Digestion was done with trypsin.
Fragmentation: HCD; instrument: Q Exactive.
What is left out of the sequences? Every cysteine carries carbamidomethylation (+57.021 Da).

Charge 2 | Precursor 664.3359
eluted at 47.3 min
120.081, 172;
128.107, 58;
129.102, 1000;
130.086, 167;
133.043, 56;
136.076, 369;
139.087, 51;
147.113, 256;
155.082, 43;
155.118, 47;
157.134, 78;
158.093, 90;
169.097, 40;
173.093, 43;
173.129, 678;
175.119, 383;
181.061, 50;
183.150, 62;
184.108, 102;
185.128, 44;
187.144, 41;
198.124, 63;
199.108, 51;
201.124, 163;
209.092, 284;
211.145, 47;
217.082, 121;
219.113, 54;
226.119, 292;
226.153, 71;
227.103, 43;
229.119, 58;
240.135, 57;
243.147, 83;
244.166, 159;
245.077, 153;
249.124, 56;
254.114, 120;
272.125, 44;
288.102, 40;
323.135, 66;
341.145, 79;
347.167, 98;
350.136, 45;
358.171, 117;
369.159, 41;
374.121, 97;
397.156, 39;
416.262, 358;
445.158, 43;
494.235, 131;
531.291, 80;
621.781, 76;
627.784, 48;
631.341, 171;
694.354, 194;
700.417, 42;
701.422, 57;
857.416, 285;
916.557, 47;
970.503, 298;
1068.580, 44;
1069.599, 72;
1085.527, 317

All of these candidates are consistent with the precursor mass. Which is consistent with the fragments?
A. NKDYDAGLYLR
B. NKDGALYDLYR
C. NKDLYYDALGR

The answer is NKDLYYDALGR, option C. Matched fragment ions of the b and y series: 5 for A, 5 for B and 9 for C.

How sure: 0.98
Explained peaks:
175.119  y1
416.262  y4
531.291  y5
694.354  y6
857.416  y7
970.503  y8
1085.527  y9
243.147  b2
358.171  b3
158.093  y1-NH3
226.119  b2-NH3
341.145  b3-NH3
350.136  YDA internal
136.076  immonium Y